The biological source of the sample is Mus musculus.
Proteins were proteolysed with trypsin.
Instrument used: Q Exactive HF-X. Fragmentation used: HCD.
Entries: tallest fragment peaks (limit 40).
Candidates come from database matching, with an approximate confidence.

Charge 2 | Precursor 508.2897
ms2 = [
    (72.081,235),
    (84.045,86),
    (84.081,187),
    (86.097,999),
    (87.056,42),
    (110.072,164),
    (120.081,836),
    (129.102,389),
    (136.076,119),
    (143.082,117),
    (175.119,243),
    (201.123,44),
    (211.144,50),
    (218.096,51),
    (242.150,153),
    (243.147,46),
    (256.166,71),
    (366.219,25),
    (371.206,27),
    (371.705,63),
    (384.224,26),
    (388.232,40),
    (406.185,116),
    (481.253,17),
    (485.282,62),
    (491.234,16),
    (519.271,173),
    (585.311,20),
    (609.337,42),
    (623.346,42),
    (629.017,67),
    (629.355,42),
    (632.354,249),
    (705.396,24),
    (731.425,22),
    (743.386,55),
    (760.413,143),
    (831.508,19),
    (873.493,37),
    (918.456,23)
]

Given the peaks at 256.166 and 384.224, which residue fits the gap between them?
Gap of 128.058 observed, consistent with residue mass 128.059 for glutamine (Q).

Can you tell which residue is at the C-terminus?
Arginine, written R.

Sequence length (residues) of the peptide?
It contains 9 residues.

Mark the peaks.
ion	m/z
y1	175.119
y3	406.185
y4	519.271
y5	632.354
y6	760.413
y7	873.493
b2	143.082
b3	256.166
b4	384.224
y6-NH3	743.386
internal-LQ	242.150
Imm-Q-NH3	84.045
Imm-L/I	86.097

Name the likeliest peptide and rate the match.
* AALQLLCQR, 99%